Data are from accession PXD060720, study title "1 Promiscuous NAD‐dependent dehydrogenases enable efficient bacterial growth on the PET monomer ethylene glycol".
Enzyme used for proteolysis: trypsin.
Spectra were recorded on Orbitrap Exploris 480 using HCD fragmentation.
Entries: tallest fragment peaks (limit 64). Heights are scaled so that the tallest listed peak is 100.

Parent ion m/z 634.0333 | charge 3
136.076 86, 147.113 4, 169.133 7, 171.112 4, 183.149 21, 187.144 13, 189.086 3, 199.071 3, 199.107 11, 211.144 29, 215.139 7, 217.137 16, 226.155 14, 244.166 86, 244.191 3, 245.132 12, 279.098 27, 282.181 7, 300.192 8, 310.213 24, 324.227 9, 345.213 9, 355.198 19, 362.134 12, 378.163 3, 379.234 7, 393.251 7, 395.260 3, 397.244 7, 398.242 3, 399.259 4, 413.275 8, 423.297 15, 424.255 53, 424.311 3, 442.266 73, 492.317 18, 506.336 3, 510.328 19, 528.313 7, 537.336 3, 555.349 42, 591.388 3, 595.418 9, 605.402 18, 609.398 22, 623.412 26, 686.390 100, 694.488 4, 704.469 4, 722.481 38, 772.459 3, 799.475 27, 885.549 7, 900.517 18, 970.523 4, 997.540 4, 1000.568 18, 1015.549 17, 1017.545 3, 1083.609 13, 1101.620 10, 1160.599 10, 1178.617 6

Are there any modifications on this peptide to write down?
No reportable modification.

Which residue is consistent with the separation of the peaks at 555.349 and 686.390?
Gap 131.041: methionine (M), residue mass 131.040.

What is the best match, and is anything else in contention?
LPIVSLVYDTLMIPTPK
Probability: 0.99
Runners-up: none in contention

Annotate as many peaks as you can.
136.076 = immonium Y, 147.113 = y1, 171.112 = int. PT-CO, 183.149 = a2, 187.144 = int. TL-CO, 199.107 = int. PT, 211.144 = b2, 215.139 = int. TL, 217.137 = int. LM-CO, 226.155 = y2-H2O, 244.166 = y2, 245.132 = int. LM, 279.098 = int. YD, 282.181 = int. IVS-H2O, 300.192 = int. IVS, 310.213 = int. PIV, 324.227 = b3, 345.213 = y3, 378.163 = int. VYD, 397.244 = int. PIVS, 399.259 = int. VSLV, 413.275 = int. IVSL, 423.297 = b4, 424.255 = y4-H2O, 442.266 = y4, 492.317 = b5-H2O, 510.328 = b5, 537.336 = y5-H2O, 555.349 = y5, 595.418 = a6, 605.402 = b6-H2O, 609.398 = int. PIVSLV, 623.412 = b6, 686.390 = y6, 694.488 = a7, 704.469 = b7-H2O, 722.481 = b7, 799.475 = y7, 885.549 = b8, 900.517 = y8, 997.540 = y9-H2O, 1000.568 = b9, 1015.549 = y9, 1083.609 = b10-H2O, 1101.620 = b10, 1160.599 = y10-H2O, 1178.617 = y10

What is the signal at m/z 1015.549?
At m/z 1015.549 the ion is y9, which denotes the last 9 residues (DTLMIPTPK), charge 1+.

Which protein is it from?
Cytochrome b (petB, P05418), residues 23 to 39.